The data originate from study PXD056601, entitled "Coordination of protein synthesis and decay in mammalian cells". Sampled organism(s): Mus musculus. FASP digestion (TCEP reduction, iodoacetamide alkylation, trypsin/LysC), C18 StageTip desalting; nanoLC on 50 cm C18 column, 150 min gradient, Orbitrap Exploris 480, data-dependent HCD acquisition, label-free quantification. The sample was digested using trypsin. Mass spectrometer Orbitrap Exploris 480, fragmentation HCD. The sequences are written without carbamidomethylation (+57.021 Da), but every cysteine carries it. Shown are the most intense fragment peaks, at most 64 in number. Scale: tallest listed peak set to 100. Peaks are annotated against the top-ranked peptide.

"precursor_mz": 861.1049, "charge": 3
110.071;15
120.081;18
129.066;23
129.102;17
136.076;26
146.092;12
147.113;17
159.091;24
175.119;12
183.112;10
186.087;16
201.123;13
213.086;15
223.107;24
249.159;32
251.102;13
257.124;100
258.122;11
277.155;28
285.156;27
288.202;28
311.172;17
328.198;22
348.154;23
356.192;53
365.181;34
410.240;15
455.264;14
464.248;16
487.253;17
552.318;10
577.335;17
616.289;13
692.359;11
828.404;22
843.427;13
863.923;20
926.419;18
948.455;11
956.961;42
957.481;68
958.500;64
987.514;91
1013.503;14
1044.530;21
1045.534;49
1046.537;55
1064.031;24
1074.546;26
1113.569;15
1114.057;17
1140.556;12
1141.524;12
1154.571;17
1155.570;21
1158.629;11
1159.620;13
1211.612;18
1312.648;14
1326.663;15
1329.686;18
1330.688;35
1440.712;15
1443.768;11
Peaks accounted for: 110.071 [imm. H]; 129.066 [b2]; 129.102 [y1-H2O]; 147.113 [y1]; 159.091 [imm. W]; 183.112 [int. VT-H2O]; 186.087 [int. GQ]; 201.123 [int. VT]; 257.124 [b3]; 258.122 [int. WA]; 285.156 [int. GQV]; 328.198 [a4]; 348.154 [y2-NH3]; 356.192 [b4]; 365.181 [y2]; 455.264 [b5]; 464.248 [y3]; 577.335 [y4]; 692.359 [y5]; 828.404 [y16++]; 863.923 [y17++]; 948.455 [y18-NH3++]; 956.961 [y18++]; 987.514 [y8]; 1013.503 [y19++]; 1064.031 [y20++]; 1074.546 [y9]; 1113.569 [y21++]; 1211.612 [y10]; 1312.648 [y11]; 1440.712 [y13]
Sequence: AGQVVTIWASGAGATHSPPTDLVW[Dioxidation]K, fairly confident, 90%
Modified residues: dioxidation on W24 | Theoretical neutral mass: 2580.2973 Da | Precursor error: -1.7 ppm | Intensity explained: 51% | Cleavages seen: 18 of 24 | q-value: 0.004 | Protein match: Prelamin-A/C (Lmna, P48678) | Protein positions: 491-515 | Species: Mus musculus | Precursor neutral mass: 2580.293 Da